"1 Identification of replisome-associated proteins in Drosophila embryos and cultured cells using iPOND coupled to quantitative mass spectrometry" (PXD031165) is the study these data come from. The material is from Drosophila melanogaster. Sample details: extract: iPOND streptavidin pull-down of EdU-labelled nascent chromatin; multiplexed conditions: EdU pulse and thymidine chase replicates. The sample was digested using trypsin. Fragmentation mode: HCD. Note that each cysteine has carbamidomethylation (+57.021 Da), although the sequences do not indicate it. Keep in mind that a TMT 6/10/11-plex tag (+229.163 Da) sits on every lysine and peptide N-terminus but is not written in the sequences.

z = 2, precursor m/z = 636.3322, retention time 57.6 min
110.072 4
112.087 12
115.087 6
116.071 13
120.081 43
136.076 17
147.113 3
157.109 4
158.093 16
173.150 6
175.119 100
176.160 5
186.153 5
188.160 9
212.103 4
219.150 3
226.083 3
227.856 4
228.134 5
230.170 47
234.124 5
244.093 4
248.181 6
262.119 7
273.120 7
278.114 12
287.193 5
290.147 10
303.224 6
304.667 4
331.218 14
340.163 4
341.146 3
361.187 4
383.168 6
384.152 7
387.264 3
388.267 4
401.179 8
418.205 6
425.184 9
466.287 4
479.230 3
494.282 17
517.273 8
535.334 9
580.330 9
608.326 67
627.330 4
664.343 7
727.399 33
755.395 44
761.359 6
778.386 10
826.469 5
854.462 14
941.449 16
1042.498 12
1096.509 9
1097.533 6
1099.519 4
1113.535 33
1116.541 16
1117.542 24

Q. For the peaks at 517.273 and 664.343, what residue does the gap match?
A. The residue matching the gap of 147.070 is phenylalanine (F), residue mass 147.068.

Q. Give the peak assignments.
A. 175.12: y1+ | 290.15: y2+ | 418.21: y3+ | 517.27: y4+ | 664.34: y5+ | 778.39: y6+ | 941.45: y7+ | 331.22: b1+ | 494.28: b2+ | 608.33: b3+ | 755.40: b4+ | 854.46: b5+ | 157.11: y1-H2O+ | 158.09: y1-NH3+ | 273.12: y2-NH3+ | 401.18: y3-NH3+ | 761.36: y6-NH3+ | 303.22: a1+ | 466.29: a2+ | 580.33: a3+ | 727.40: a4+ | 826.47: a5+ | 627.33: prec-H2O++ | 228.13: internal-VQ | 234.12: internal-NF-CO | 244.09: internal-QD | 262.12: internal-NF | 278.11: internal-YN | 361.19: internal-NFV | 425.18: internal-YNF | 112.09: R-NH3 immonium | 120.08: F immonium | 136.08: Y immonium | 230.17: tag ion

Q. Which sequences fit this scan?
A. TYNFVQDR, probability 0.99

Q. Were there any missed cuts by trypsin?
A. No site was missed.

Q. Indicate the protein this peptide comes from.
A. LD18447p (mRF1, Q9VK20), residues 328 to 335.

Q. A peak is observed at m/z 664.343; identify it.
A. m/z 664.343 represents y5+, namely the last 5 residues (FVQDR), charge 1+.